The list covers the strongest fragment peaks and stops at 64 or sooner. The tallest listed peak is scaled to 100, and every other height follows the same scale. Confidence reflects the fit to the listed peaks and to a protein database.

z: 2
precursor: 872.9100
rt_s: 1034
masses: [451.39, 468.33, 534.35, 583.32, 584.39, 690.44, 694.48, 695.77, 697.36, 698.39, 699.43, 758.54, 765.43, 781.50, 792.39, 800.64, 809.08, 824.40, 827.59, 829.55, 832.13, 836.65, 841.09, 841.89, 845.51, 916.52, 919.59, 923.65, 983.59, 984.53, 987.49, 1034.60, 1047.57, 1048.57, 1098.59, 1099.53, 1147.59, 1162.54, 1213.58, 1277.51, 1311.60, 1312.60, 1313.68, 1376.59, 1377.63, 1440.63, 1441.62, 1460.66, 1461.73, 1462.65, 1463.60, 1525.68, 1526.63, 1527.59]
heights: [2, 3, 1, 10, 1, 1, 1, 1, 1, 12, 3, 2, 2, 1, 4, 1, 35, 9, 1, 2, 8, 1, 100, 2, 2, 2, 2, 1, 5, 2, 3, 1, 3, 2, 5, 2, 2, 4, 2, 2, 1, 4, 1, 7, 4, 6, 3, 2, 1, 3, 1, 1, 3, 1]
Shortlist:
#1 [+304.2054]-YDDM[+15.9949]AAC[+57.0215]M[+15.9949]K[+304.2054] | 90%
Elemental formula: C58[13C]14H117N17[15N]2O24S3; Calculated monoisotopic mass: 1743.8091 Da; Precursor error: -2.1 ppm; Share of listed intensity explained: 17%; Backbone bonds with an ion: 7 of 8; Protein: 14-3-3 protein zeta/delta (Ywhaz, P63102); Position in protein: 19-27; Order taken from the database: C7-M8
Peak annotations:
451.39 → y1
468.33 → b1
583.32 → b2
584.39 → b2 M+1
698.39 → b3
699.43 → b3 M+1
758.54 → y3
829.55 → y4
845.51 → b4
987.49 → b6
1047.57 → y6
1048.57 → y6 M+1
1162.54 → y7

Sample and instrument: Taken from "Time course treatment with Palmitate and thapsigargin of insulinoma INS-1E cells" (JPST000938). Sample species: Rattus rattus. The sample: material: INS-1E insulinoma cells; strain: INS-1E. Proteolytic enzyme: trypsin. Mass spectrometer LTQ Orbitrap Velos, fragmentation CID. Low-resolution MS/MS; allow 0.5 m/z on fragment masses.